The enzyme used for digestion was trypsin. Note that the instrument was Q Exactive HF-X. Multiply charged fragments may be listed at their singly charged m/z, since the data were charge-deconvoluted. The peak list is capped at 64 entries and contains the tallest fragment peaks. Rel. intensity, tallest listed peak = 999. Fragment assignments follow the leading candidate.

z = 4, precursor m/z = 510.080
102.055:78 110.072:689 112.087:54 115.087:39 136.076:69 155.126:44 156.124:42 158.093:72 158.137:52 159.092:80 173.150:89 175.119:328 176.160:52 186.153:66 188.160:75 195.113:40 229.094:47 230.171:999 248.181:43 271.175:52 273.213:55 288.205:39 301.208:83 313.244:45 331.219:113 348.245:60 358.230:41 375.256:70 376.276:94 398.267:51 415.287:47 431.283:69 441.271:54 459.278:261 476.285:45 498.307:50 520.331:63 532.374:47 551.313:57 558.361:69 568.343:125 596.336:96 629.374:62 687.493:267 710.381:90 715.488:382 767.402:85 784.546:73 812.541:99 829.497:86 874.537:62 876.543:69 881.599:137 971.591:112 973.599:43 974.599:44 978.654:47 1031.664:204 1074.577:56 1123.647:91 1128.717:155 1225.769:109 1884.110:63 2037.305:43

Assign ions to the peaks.
m/z 376.276: y1 +K(+229.16)
m/z 520.331: y3 +SG
m/z 1031.664: y6 +PGK(+229.16)
m/z 1128.717: y7 +P
m/z 1225.769: y8 +P
m/z 301.208: b1 +(+229.16)-A
m/z 358.230: b2 +G
m/z 715.488: b3 +K(+229.16)
m/z 812.541: b4 +P
m/z 415.287: y2-H2O
m/z 273.213: a1
m/z 687.493: a3
m/z 784.546: a4
m/z 2037.305: parent
m/z 230.171: cleaved tag

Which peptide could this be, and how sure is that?
(+229.16)-AGK(+229.16)PPPPGK(+229.16)SGK(+229.16) (prob. 99%)

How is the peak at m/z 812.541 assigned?
The annotation at m/z 812.541 is b4, which stands for the first 4 residues (AGKP), charge 1+.

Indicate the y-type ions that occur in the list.
y1, y3, y6, y7 and y8.

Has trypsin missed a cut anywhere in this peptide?
1 missed, following K9.

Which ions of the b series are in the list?
b1, b2, b3 and b4.